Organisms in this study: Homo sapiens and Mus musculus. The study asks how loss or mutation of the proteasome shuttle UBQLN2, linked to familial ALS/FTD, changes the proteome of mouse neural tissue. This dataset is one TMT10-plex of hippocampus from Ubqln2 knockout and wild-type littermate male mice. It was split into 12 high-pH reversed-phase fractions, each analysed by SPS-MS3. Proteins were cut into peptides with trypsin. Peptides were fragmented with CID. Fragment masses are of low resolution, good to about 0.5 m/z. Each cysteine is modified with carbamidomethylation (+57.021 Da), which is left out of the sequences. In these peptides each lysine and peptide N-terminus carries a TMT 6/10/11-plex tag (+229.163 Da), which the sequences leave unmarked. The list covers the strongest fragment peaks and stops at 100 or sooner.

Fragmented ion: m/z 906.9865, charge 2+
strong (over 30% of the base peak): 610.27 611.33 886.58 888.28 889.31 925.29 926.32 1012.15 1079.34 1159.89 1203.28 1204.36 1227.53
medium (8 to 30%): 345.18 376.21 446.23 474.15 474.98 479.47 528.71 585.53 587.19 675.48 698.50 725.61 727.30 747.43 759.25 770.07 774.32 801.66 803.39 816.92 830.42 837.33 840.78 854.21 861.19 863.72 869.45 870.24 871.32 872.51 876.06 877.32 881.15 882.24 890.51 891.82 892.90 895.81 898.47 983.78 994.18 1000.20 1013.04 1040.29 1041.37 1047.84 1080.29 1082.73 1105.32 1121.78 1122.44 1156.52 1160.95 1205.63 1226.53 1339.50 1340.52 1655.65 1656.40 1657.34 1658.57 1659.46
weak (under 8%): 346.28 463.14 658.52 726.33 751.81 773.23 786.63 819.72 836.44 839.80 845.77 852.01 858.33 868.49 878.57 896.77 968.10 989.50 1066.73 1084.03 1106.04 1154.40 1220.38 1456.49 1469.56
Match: DEISVDSLDFSK [very high]
Elemental formula: C74[13C]8H131N15[15N]2O28
Theoretical neutral mass: 1811.9559 Da
Mass error: +1.4 ppm
Intensity explained: 19%
Bond coverage: 8 of 11
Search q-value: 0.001
Measured neutral mass: 1811.958 Da
Order not fixed by the main ion series: S4-V5, S7-D9
Marked peaks:
b1 345.18
y1 376.21
a2 or y2-NH3 446.23
y2 463.14
b2 474.15
b3 587.19
y3 610.27
b5 773.23
b6 888.28
y6 925.29
y7 1040.29
y8-NH3 1122.44
b9 1203.28
y9 1226.53
y10 1339.50